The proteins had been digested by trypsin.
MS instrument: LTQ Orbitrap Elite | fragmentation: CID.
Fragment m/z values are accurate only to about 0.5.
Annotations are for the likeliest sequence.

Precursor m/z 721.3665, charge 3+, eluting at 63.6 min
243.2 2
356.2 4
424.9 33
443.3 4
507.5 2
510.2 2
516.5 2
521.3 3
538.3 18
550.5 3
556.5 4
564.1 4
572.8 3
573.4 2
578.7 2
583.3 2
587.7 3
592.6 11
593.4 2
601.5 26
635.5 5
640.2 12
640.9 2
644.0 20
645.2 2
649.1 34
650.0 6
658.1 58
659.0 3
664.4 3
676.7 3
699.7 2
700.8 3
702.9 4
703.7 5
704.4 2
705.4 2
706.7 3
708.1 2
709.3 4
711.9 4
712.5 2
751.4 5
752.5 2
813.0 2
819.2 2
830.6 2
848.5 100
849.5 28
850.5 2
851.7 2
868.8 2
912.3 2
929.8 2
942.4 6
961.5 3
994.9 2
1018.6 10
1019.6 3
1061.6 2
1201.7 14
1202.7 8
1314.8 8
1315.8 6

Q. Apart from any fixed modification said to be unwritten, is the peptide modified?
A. No.

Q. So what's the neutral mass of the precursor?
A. Mass (neutral) 2161.078 Da, computed as (m/z − 1.00728) × 3.

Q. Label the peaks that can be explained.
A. y4 (550.5) | y5 (664.4) | y6 (751.4) | y7 (848.5) | y7++ (424.9) | y8 (961.5) | y9 (1018.6) | b9++ (516.5) | b10++ (572.8) | b11 (1201.7) | b11++ (601.5) | b12 (1314.8) | b12++ (658.1) | b12-H2O++ (649.1) | b11-H2O++ or b11-NH3++ (592.6) | y6 M+1 (752.5) | y7 M+1 (849.5) | y9 M+1 (1019.6) | b11 M+1 (1202.7) | b12 M+1 (1315.8)

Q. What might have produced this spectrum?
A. IYEHVTSNSLGIPSNVFER
ID confidence: 99%